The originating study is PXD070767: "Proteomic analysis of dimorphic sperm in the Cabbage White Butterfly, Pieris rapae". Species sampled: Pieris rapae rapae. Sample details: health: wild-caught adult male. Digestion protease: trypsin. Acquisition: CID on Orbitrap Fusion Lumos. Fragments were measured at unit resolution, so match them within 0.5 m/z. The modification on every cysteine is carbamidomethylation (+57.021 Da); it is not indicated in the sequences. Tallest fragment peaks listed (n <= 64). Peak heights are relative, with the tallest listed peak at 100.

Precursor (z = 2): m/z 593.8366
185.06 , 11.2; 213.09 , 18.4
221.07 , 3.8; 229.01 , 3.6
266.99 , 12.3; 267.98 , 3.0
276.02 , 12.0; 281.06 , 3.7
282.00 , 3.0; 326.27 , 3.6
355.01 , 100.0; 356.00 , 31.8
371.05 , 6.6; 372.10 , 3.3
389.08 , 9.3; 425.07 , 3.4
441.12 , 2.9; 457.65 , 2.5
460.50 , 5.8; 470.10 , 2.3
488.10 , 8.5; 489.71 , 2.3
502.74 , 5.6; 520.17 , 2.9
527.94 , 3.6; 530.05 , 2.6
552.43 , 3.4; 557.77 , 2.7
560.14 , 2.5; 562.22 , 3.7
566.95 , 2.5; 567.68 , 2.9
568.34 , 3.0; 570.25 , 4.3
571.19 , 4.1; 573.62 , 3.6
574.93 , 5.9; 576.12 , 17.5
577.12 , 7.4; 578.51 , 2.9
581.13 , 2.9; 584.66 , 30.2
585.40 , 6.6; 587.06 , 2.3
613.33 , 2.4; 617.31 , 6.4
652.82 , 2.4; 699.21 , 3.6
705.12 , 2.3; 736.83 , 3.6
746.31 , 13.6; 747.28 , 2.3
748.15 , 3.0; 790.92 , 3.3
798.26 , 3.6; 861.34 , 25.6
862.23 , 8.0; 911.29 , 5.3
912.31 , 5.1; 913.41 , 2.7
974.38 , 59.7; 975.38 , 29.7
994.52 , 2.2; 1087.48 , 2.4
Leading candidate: VLLDEEVLTR - 0.99
Modifications: none
Formula: C52H91N13O18
Precursor error: -1.6 ppm
Intensity explained: 47%
Backbone bonds with an ion: 8 of 9
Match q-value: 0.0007
Observed mass: 1185.659 Da
Residues the ladder does not order: T9-R10
Peak assignments: a2 (185.06), b2 (213.09), y2 (276.02), b3 (326.27), y3-H2O (371.05), y3 (389.08), b4 (441.12), y4 (488.10), b5 (570.25), precursor-H2O²⁺ (584.66), y5 (617.31), b6 (699.21), y6 (746.31), y6 isotope (747.28), b7 (798.26), y7 (861.34), y7 isotope (862.23), y8 (974.38), y8 isotope (975.38), b9-H2O (994.52), y9 (1087.48)